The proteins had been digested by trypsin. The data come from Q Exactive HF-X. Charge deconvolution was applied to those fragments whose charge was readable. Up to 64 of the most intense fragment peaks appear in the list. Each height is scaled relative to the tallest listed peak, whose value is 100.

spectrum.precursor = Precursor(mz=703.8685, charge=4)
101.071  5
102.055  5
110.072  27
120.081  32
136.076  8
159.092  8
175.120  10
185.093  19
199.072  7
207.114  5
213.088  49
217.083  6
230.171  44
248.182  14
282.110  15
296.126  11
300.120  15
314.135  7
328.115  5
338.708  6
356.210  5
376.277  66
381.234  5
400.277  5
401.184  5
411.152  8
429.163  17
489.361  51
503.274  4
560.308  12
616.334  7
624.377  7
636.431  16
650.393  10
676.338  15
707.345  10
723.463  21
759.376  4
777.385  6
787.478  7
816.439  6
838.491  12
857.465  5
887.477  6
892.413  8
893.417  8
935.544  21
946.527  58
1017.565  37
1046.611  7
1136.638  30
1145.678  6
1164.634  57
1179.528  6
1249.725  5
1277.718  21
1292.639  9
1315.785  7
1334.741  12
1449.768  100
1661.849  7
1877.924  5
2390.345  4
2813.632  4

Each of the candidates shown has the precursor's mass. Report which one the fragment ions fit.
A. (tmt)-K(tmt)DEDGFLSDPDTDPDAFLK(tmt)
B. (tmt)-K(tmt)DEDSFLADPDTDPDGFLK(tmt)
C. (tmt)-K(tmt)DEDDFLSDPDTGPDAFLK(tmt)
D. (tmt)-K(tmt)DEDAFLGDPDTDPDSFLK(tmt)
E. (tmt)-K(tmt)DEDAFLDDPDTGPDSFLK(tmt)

Answer: D

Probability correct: 0.99
Matched peaks:
* 376.277 = y1+
* 489.361 = y2+
* 636.431 = y3+
* 723.463 = y4+
* 838.491 = y5+
* 935.544 = y6+
* 946.527 = b4+
* 1017.565 = b5+
* 1164.634 = b6+
* 1277.718 = b7+
* 1334.741 = b8+
* 1449.768 = b9+
* 1661.849 = b11+
* 1877.924 = b13+
* 759.376 = y12-H2O++
* 1136.638 = a6+
* 1249.725 = a7+
* 185.093 = DP-CO internal
* 199.072 = DT-H2O internal
* 213.088 = DP internal
* 217.083 = DT internal
* 282.110 = PDS-H2O internal
* 296.126 = PDT-H2O internal
* 300.120 = PDS internal
* 314.135 = PDT internal
* 328.115 = DPD internal
* 429.163 = DPDT internal
* 102.055 = imm(E)
* 120.081 = imm(F)
* 230.171 = tag ion